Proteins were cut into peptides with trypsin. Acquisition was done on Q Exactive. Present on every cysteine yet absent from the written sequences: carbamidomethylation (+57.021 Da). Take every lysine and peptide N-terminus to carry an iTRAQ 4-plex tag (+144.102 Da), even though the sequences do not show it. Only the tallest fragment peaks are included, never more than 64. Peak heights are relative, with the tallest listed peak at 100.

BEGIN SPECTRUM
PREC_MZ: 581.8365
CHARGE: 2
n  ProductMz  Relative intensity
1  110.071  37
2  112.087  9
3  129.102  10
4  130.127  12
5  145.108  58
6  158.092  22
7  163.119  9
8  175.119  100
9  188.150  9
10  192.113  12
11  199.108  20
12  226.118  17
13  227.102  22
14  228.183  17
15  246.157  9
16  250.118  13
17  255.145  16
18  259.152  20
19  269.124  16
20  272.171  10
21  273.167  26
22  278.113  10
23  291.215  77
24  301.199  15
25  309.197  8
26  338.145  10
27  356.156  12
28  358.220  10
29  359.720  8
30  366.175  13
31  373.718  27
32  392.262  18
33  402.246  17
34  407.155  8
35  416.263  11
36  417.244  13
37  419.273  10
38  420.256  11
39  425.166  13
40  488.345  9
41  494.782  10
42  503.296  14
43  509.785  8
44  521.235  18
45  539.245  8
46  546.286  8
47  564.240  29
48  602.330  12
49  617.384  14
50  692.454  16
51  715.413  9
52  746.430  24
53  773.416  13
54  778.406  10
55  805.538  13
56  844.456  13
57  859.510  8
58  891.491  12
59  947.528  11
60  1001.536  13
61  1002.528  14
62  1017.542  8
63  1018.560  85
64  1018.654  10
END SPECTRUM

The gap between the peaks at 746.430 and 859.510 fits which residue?
The residue mass of leucine or isoleucine (L/I) is 113.084, which matches the gap of 113.080.

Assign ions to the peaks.
112.087 → imm. R-NH3
145.108 → tag ion
158.092 → y(1)-NH3
175.119 → y(1)
188.150 → a(1)
373.718 → b(4)²⁺
417.244 → y(3)
488.345 → b(2)
494.782 → b(6)²⁺
546.286 → y(4)
617.384 → b(3)
746.430 → b(4)
859.510 → b(5)
947.528 → y(6)

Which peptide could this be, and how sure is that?
  AKEELER 0.99

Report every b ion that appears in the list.
b2, b3, b4, b5 and b6.

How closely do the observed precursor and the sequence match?
Referenced to the computed m/z of 581.8371, the error is -1.1 ppm.

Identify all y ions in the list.
y1, y3, y4 and y6.

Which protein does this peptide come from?
Myosin-11 (Myh11, O08638), residues 1498 to 1504 (shared; other genes: 1).